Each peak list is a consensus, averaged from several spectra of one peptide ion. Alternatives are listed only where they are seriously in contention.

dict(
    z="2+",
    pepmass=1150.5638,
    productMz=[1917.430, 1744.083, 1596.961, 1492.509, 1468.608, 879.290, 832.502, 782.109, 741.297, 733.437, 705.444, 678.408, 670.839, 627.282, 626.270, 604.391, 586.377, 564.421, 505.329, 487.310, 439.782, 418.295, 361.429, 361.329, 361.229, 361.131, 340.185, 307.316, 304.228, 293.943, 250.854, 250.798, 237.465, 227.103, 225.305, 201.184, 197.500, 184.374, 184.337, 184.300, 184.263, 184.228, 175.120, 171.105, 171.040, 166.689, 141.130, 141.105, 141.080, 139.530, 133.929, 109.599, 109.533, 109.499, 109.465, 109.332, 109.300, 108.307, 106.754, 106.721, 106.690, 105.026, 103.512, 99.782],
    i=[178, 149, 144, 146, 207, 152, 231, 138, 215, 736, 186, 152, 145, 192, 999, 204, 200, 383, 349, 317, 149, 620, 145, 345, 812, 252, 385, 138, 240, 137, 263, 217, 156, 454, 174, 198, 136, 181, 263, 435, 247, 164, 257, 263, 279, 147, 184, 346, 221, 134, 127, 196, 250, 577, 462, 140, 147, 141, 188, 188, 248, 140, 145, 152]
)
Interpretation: [iTRAQ8plex]-LSVEVPEIVC[Carbamidomethyl]EDC[Carbamidomethyl]YQR (0.99)
Chemical formula: C91[13C]7H158N25[15N]O33S2
Calculated mass: 2299.1131 Da
Matched intensity: 31%
Cleavages seen: 8 of 15
Source protein: Trigger factor-like protein TIG, Chloroplastic (TIG, Q8S9L5)
Position in protein: 110-125
Fragment annotation: 175.120 y1; 340.185 internal PEI; 418.295 b1; 487.310 b2-H2O; 505.329 b2; 586.377 b3-H2O; 604.391 b3; 626.270 y4; 627.282 y4 iso1; 705.444 a4; 733.437 b4; 741.297 y5; 832.502 b5; 1468.608 y11

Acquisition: Sample source (organism): Arabidopsis thaliana. Fragment ions were generated by HCD.